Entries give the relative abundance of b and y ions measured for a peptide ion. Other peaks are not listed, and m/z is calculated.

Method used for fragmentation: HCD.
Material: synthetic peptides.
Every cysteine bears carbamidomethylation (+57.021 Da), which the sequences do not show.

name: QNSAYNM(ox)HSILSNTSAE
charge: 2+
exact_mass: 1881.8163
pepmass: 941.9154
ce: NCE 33
peaks:
- {MZ: 148.06, RelativeIntensity: 992, ann: "y(1)+"}
- {MZ: 219.10, RelativeIntensity: 1000, ann: "y(2)+"}
- {MZ: 243.11, RelativeIntensity: 873, ann: "b(2)+"}
- {MZ: 306.13, RelativeIntensity: 260, ann: "y(3)+"}
- {MZ: 330.14, RelativeIntensity: 465, ann: "b(3)+"}
- {MZ: 401.18, RelativeIntensity: 391, ann: "b(4)+"}
- {MZ: 407.18, RelativeIntensity: 257, ann: "y(4)+"}
- {MZ: 564.24, RelativeIntensity: 359, ann: "b(5)+"}
- {MZ: 1049.41, RelativeIntensity: 231, ann: "b(9)+"}
- {MZ: 1162.49, RelativeIntensity: 272, ann: "b(10)+"}
- {MZ: 1275.58, RelativeIntensity: 542, ann: "b(11)+"}

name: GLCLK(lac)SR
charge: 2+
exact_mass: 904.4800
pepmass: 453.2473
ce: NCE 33
peaks:
- {MZ: 171.11, RelativeIntensity: 200, ann: "b(2)+"}
- {MZ: 175.12, RelativeIntensity: 182, ann: "y(1)+"}
- {MZ: 262.15, RelativeIntensity: 384, ann: "y(2)+"}
- {MZ: 288.18, RelativeIntensity: 19, ann: "y(4)++"}
- {MZ: 331.14, RelativeIntensity: 69, ann: "b(3)+"}
- {MZ: 462.27, RelativeIntensity: 987, ann: "y(3)+"}
- {MZ: 575.35, RelativeIntensity: 1000, ann: "y(4)+"}

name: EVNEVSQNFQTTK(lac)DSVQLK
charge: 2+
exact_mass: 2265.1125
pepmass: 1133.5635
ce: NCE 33
peaks:
- {MZ: 147.11, RelativeIntensity: 354, ann: "y(1)+"}
- {MZ: 229.12, RelativeIntensity: 218, ann: "b(2)+"}
- {MZ: 260.20, RelativeIntensity: 286, ann: "y(2)+"}
- {MZ: 343.16, RelativeIntensity: 1000, ann: "b(3)+"}
- {MZ: 388.26, RelativeIntensity: 423, ann: "y(3)+"}
- {MZ: 472.20, RelativeIntensity: 748, ann: "b(4)+"}
- {MZ: 487.32, RelativeIntensity: 146, ann: "y(4)+"}
- {MZ: 571.27, RelativeIntensity: 107, ann: "b(5)+"}
- {MZ: 574.36, RelativeIntensity: 643, ann: "y(5)+"}
- {MZ: 689.38, RelativeIntensity: 463, ann: "y(6)+"}
- {MZ: 889.50, RelativeIntensity: 385, ann: "y(7)+"}
- {MZ: 962.49, RelativeIntensity: 112, ann: "y(16)++"}
- {MZ: 990.55, RelativeIntensity: 499, ann: "y(8)+"}
- {MZ: 1091.59, RelativeIntensity: 664, ann: "y(9)+"}
- {MZ: 1219.65, RelativeIntensity: 455, ann: "y(10)+"}
- {MZ: 1366.72, RelativeIntensity: 483, ann: "y(11)+"}
- {MZ: 1480.76, RelativeIntensity: 386, ann: "y(12)+"}
- {MZ: 1608.82, RelativeIntensity: 112, ann: "y(13)+"}
- {MZ: 1695.85, RelativeIntensity: 726, ann: "y(14)+"}
- {MZ: 1794.92, RelativeIntensity: 138, ann: "y(15)+"}

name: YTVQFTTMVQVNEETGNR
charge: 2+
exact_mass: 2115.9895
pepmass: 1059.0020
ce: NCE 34
peaks:
- {MZ: 175.12, RelativeIntensity: 1000, ann: "y(1)+"}
- {MZ: 447.23, RelativeIntensity: 552, ann: "y(4)+"}
- {MZ: 819.36, RelativeIntensity: 574, ann: "y(7)+"}
- {MZ: 972.45, RelativeIntensity: 897, ann: "b(8)+"}
- {MZ: 1046.49, RelativeIntensity: 480, ann: "y(9)+"}
- {MZ: 1145.55, RelativeIntensity: 680, ann: "y(10)+"}
- {MZ: 1276.59, RelativeIntensity: 429, ann: "y(11)+"}
- {MZ: 1377.64, RelativeIntensity: 624, ann: "y(12)+"}
- {MZ: 1478.69, RelativeIntensity: 630, ann: "y(13)+"}
- {MZ: 1625.76, RelativeIntensity: 646, ann: "y(14)+"}

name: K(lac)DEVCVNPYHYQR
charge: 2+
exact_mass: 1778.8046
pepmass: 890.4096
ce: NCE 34
peaks:
- {MZ: 175.12, RelativeIntensity: 229, ann: "y(1)+"}
- {MZ: 303.18, RelativeIntensity: 121, ann: "y(2)+"}
- {MZ: 316.15, RelativeIntensity: 613, ann: "b(2)+"}
- {MZ: 445.19, RelativeIntensity: 832, ann: "b(3)+"}
- {MZ: 466.24, RelativeIntensity: 256, ann: "y(3)+"}
- {MZ: 544.26, RelativeIntensity: 227, ann: "b(4)+"}
- {MZ: 603.30, RelativeIntensity: 265, ann: "y(4)+"}
- {MZ: 766.36, RelativeIntensity: 77, ann: "y(5)+"}
- {MZ: 863.42, RelativeIntensity: 1000, ann: "y(6)+"}
- {MZ: 977.46, RelativeIntensity: 643, ann: "y(7)+"}
- {MZ: 1076.53, RelativeIntensity: 287, ann: "y(8)+"}